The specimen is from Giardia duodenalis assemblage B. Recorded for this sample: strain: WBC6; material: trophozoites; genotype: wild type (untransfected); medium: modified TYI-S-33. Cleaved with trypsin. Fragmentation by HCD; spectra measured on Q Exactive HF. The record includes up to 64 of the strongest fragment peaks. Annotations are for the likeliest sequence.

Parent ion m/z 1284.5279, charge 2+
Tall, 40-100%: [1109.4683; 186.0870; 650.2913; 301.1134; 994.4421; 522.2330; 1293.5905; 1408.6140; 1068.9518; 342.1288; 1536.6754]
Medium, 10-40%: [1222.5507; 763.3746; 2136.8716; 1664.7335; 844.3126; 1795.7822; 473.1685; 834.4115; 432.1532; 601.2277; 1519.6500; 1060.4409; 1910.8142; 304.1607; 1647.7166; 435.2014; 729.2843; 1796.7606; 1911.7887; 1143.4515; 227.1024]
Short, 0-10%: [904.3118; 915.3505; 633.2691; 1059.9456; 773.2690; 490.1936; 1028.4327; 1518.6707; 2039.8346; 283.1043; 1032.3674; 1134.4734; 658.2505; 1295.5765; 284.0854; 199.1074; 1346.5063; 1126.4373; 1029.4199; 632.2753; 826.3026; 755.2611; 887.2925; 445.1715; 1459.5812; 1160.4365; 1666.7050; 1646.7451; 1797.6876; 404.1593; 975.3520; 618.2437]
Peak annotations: y2 = 304.1607, y3 = 435.2014, y4 = 522.2330, y5 = 650.2913, y6 = 763.3746, y7 = 834.4115, y8 = 994.4421, y9 = 1109.4683, y10 = 1222.5507, y11 = 1293.5905, y12 = 1408.6140, y13 = 1536.6754, y14 = 1664.7335, y15 = 1795.7822, y16 = 1910.8142, y17 = 2039.8346, y18^2+ = 1068.9518, y19^2+ = 1134.4734, b2 = 186.0870, b3 = 301.1134, b4 = 432.1532, b6 = 658.2505, b7 = 773.2690, b8 = 904.3118, b9 = 1032.3674, b10 = 1160.4365, b12 = 1346.5063, b13 = 1459.5812, y5-H2O = 632.2753, y5-NH3 = 633.2691, y13-H2O = 1518.6707, y13-NH3 = 1519.6500, y14-NH3 = 1647.7166, y18-H2O^2+ = 1059.9456, y18-NH3^2+ = 1060.4409, b3-H2O = 283.1043, b3-NH3 = 284.0854, b7-H2O = 755.2611, b8-NH3 = 887.2925, a4 = 404.1593, internal PE-CO = 199.1074, internal PE = 227.1024, internal PED = 342.1288, internal DMPE = 473.1685, internal PEDMQ = 601.2277, internal PEDMQQ = 729.2843
Assignment: NADMPEDMQQDAIDC(cam)AIQSMER
Match confidence: very strong, 99%
Molecular formula: C100H162N30O41S4
Error: +0.6 ppm
Share of listed intensity explained: 87%
Cleavages seen: 19 of 21
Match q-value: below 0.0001
Taxon: Giardia duodenalis
Observed mass: 2567.041 Da
Order taken from the database: N1-A2, E21-R22